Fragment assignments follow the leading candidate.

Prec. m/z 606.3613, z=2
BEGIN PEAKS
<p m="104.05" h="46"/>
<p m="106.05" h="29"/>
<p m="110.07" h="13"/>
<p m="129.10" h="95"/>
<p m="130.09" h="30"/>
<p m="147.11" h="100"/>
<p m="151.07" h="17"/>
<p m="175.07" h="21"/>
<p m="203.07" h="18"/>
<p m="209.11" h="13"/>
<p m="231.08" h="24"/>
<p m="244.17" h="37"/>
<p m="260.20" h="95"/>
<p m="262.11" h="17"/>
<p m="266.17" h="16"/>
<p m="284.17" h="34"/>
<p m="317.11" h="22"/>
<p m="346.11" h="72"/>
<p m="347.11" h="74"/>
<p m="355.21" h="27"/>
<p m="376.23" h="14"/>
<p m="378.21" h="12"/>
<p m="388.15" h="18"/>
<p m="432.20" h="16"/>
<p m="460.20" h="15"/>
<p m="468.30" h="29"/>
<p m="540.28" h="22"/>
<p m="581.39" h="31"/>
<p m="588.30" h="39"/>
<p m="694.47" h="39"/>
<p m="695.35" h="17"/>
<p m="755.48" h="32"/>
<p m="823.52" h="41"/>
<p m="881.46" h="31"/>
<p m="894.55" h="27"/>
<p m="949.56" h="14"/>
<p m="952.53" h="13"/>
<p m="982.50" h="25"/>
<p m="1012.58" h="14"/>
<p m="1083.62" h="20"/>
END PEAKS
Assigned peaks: y1 147.11 | y2 260.20 | y7 755.48 | y9 1012.58 | y10 1083.62 | b9 952.53 | y1-18 129.10 | y1-17 130.09
What it could be:
  KAEQPVLN[Deamidated]ALK 80%
  anything else 20%

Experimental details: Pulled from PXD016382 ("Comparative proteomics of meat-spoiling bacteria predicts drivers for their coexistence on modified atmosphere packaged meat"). Experimental condition: material: bacterial cells; medium: meat simulation medium; time: exponential growth phase. Proteolysis was carried out with trypsin. MS2 spectra: HCD, acquired on Q Exactive HF-X.